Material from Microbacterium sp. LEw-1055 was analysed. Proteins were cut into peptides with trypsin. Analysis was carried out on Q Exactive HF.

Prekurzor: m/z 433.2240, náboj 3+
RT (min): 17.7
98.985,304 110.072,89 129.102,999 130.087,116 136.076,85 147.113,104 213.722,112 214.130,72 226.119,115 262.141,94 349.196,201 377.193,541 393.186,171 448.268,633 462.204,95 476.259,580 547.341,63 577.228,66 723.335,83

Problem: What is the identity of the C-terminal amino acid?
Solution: Residue: lysine (K).

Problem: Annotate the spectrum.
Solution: y1 (147.11), y2 (262.14), y6 (723.34), b2 (214.13), b3 (377.19), b4 (476.26), y1-H2O (129.10), y1-NH3 (130.09), a3 (349.20), a4 (448.27), internal SDKM (462.20), immonium Y (136.08)

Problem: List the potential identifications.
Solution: RGYVVSDKMDK (confidence 99%)

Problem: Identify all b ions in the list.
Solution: b2, b3 and b4.

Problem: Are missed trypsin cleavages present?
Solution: After R1 and K8; 2 in total.